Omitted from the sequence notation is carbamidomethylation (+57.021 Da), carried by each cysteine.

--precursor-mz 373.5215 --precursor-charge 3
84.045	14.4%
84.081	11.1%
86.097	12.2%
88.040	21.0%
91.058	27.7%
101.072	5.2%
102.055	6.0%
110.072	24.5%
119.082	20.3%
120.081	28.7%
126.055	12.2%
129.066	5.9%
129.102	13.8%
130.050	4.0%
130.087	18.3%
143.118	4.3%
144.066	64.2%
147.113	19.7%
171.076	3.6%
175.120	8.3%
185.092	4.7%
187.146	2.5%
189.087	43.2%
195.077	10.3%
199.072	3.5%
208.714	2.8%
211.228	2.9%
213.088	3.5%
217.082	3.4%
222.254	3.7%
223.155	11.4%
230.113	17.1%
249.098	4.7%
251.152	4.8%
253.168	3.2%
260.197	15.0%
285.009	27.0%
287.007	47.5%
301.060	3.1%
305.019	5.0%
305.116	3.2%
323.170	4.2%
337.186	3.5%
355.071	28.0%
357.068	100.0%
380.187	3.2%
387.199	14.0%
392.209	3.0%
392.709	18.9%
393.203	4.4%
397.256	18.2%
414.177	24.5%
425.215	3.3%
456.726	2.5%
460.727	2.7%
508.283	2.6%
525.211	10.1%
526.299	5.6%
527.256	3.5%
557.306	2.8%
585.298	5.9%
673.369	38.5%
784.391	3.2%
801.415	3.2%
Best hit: DTTQFEHIK
Probability: 0.99
Other candidates: none close
Mods: none; Precursor mass error: +2.0 ppm; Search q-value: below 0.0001; Taxon: Verticillium dahliae; Observed mass: 1117.543 Da
Ion assignments: 84.045 (imm. E-H2O); 84.081 (imm. K-NH3); 86.097 (imm. L/I); 88.040 (a1); 101.072 (imm. Q); 102.055 (imm. E); 110.072 (imm. H); 120.081 (imm. F); 129.102 (y1-H2O); 130.087 (y1-NH3); 147.113 (y1); 189.087 (a2); 199.072 (b2-H2O); 217.082 (b2); 260.197 (y2); 337.186 (y5++); 392.209 (y6-H2O++); 397.256 (y3); 414.177 (int FEH); 508.283 (y4-H2O); 526.299 (y4); 673.369 (y5); 784.391 (y6-NH3)

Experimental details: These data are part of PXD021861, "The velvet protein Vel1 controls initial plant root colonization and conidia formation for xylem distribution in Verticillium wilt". Biological source: Verticillium dahliae JR2. The study characterises the four velvet proteins of the plant-pathogenic fungus Verticillium dahliae (Vel1, Vel2, Vel3, Vos1) in development, secondary metabolism and tomato infection. For the proteomics part, GFP-tagged velvet proteins were affinity-purified from vegetative mycelium with GFP-Trap beads and compared with free GFP and wild-type controls to find interaction partners. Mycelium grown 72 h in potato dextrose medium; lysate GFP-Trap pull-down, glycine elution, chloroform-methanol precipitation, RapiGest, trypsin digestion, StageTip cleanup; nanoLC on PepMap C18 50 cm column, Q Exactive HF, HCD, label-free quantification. Sample conditions: strain: JR2; material: mycelium; medium: potato dextrose medium; time: 72 h growth; extract: GFP-Trap affinity pull-down. The peptides result from digestion with trypsin. The experiment used Q Exactive HF as its mass spectrometer. Charge deconvolution was applied to those fragments whose charge was readable.